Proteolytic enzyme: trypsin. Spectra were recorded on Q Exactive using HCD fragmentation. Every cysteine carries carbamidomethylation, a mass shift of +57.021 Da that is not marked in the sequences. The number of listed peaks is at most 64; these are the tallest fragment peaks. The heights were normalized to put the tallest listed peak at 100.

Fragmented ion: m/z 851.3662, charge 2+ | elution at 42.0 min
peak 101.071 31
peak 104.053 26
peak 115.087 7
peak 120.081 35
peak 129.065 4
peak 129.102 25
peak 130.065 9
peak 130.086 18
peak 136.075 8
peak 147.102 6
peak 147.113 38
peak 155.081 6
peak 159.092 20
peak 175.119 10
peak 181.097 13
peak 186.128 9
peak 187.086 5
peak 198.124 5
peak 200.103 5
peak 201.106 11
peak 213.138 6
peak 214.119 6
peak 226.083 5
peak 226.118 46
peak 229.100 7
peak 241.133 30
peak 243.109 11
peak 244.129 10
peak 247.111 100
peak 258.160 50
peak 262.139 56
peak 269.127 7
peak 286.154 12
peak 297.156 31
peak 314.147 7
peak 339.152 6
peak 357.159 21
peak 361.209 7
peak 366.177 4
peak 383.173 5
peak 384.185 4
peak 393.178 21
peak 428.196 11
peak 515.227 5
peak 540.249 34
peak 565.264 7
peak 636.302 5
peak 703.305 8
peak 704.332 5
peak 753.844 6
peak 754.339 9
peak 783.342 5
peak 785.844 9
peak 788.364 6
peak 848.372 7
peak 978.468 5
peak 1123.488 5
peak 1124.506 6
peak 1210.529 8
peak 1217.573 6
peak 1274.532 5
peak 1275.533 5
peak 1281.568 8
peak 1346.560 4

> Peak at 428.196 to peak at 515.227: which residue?
The peaks are 87.031 apart, matching serine (S) with residue mass 87.032.

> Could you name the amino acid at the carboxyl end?
The residue is lysine (K).

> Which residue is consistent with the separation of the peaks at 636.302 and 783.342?
Peak-to-peak difference 147.040; matches methionine (M) with oxidation, residue mass 147.035.

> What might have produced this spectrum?
MPQASFQEM[Oxidation]AGM[Oxidation]VDK 99%

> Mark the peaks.
101.07: immonium Q
104.05: immonium M
120.08: immonium F
129.10: y1-H2O
130.09: y1-NH3
147.11: y1
201.11: a2
229.10: b2
244.13: y2-H2O
262.14: y2
297.16: internal PQA
339.15: b3-H2O
357.16: b3
361.21: y3
384.19: internal PQAS
428.20: b4
515.23: b5
565.26: y5
636.30: y6
753.84: y14-CH4SO(2+)
754.34: y14-CH4SO(2+) M+1
783.34: y7
785.84: y14(2+)
1274.53: y11
1275.53: y11 M+1
1281.57: y12-CH4SO

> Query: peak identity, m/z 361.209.
Peak at m/z 361.209, assigned y3: the last 3 residues (VDK), charge 1+.

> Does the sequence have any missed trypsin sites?
There are none.

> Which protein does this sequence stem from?
Albumin 2 (alb2, Q03156), residues 241 to 255.

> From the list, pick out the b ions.
b2, b3, b4 and b5.